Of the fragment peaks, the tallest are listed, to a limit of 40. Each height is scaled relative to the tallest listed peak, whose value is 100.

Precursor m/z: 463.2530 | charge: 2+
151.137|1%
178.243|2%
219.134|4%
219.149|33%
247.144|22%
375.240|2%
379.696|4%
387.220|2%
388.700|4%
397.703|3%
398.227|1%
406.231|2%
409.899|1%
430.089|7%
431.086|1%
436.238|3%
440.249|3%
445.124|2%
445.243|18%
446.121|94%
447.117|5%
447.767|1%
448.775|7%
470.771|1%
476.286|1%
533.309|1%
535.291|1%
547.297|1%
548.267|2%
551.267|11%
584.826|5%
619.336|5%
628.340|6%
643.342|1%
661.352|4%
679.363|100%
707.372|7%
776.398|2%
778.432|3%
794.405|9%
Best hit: FVKTGSSSL
Conf.: very strong, 99%
Other possibilities: none
Formula: C41H68N10O14
Precursor error: -0.2 ppm
Bonds covered: 7 of 8
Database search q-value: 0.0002
Identified fragments: 219.13 = y2, 219.15 = a2, 247.14 = b2, 375.24 = b3, 388.70 = b8-H2O^2, 397.70 = b8^2, 476.29 = b4, 533.31 = b5, 551.27 = y6, 661.35 = y7-H2O, 679.36 = y7, 707.37 = b7, 776.40 = b8-H2O, 778.43 = y8, 794.41 = b8

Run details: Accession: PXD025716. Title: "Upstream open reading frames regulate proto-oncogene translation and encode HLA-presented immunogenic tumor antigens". The sample material stems from Homo sapiens. Recorded for this sample: material: CD34-enriched hematopoietic progenitor cells from mobilized blood; clinical group: benign (no hematological malignancy); extract: HLA class I peptides (W6/32 immunoaffinity); method: nano-LC-MS/MS, Orbitrap Fusion Lumos, CID, positive. Peptides analyzed as is, no protease digest. Ions fragmented via CID.